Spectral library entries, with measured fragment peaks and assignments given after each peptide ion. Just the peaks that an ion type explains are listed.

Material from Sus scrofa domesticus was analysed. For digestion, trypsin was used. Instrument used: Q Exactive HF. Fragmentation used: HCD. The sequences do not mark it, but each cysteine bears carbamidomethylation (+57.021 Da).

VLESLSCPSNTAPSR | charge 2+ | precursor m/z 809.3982
• 185.164, 367 "a2"
• 213.159, 384 "b2"
• 243.134, 99 "int(LE)"
• 342.203, 106 "b3"
• 359.204, 250 "y3"
• 429.231, 147 "b4"
• 430.241, 124 "y4"
• 829.416, 1000 "y8"
• 989.441, 440 "y9"
• 1076.474, 910 "y10"
• 1189.553, 128 "y11"
• 1276.580, 249 "y12"
Chance of being right: 99%

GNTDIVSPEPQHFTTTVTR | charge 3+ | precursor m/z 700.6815
• 110.071, 242 "imm H"
• 120.081, 237 "imm F"
• 172.071, 399 "b2"
• 175.119, 240 "y1"
• 226.118, 192 "int(PQ)"
• 388.143, 128 "b4"
• 481.757, 256 "y8++"
• 594.308, 1000 "y10++"
• 649.828, 304 "y11-H2O++"
• 678.375, 286 "y6"
• 707.358, 555 "y12++"
• 750.871, 679 "y13++"
• 825.447, 391 "y7"
• 962.497, 589 "y8"
• 1187.606, 504 "y10"
Chance of being right: 99%